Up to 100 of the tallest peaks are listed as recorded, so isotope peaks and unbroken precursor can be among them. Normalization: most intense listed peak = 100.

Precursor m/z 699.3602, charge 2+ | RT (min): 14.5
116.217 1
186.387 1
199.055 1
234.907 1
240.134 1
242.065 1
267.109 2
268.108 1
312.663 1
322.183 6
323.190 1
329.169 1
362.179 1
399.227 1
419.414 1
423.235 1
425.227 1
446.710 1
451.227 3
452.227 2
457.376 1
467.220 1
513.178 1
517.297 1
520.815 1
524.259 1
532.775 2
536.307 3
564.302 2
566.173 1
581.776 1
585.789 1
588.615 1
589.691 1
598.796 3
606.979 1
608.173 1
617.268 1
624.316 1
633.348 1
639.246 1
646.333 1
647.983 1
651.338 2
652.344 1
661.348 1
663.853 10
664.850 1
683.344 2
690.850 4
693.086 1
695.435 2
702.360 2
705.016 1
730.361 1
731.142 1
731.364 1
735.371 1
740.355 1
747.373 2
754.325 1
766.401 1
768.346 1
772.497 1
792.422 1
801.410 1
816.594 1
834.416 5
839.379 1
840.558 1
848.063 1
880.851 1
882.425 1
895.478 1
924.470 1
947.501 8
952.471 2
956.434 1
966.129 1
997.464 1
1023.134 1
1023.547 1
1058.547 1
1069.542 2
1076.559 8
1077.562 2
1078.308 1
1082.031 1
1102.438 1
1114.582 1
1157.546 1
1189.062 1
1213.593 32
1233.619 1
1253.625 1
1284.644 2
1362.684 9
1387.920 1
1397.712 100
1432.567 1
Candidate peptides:
- ALHELSTEAVEAK | 0.99
Elemental formula: C60H100N16O22; Calculated monoisotopic mass: 1396.7198 Da; Precursor mass error: -10.0 ppm; Explained intensity: 78%; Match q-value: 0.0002; Species: Periconia digitata; Neutral mass: 1396.706 Da
Annotated peaks:
b3	322.183
a4	423.235
b4	451.227
b4 13C	452.227
HELS internal	467.220
y5	517.297
b5	564.302
b11-H2O²⁺	581.776
y11-NH3²⁺	598.796
y6	646.333
b6	651.338
b6 13C	652.344
y12²⁺	663.853
precursor-NH3²⁺	690.850
y7-NH3	730.361
y7-NH3 13C	731.364
y7	747.373
y8	834.416
a9	924.470
y9	947.501
b9	952.471
y10-H2O	1058.547
y10	1076.559
y10 13C	1077.562
y11	1213.593
b12-H2O	1233.619
precursor	1397.712

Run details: Source species: Periconia digitata. Recorded for this sample: strain: Y3 (CNCM I-4278); material: mycelium. Cleaved with trypsin. The instrument used was timsTOF Pro.